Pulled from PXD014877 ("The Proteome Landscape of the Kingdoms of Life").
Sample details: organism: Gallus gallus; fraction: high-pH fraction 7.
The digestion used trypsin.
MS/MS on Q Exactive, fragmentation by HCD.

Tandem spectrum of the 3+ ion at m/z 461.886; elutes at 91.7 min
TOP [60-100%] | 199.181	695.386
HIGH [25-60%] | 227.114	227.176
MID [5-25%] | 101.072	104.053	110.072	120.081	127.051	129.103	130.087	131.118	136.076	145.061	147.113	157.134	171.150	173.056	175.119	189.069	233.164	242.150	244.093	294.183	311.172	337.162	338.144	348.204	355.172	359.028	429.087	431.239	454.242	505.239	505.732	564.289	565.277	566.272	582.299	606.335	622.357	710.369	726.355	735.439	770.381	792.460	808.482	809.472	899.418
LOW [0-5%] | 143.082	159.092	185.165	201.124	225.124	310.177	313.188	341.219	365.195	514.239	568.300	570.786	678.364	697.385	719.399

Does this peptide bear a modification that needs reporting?
None to report.

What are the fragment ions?
147.11 -> y1, 294.18 -> y2, 431.24 -> y3, 568.30 -> y4, 770.38 -> y6, 899.42 -> y7, 514.24 -> y8++, 570.79 -> y9++, 173.06 -> b2, 244.09 -> b3, 129.10 -> y1-H2O, 130.09 -> y1-NH3, 505.24 -> y8-H2O++, 505.73 -> y8-NH3++, 145.06 -> a2, 313.19 -> internal ALQ, 101.07 -> Imm-Q, 104.05 -> Imm-M, 110.07 -> Imm-H, 120.08 -> Imm-F

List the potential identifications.
GDALQEAMHHFK
Confidence in the match: 0.99

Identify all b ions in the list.
b2 and b3.

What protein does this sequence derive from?
SURP and G-patch domain containing 2 (SUGP2, A0A8V1ACE4, Gallus gallus), residues 136 to 147; the same sequence is also encoded elsewhere (other genes: 1).

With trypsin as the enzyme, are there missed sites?
No, none.

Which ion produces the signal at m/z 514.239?
Ion: y8++. m/z: 514.239. Corresponds to the last 8 residues (QEAMHHFK), charge 2+.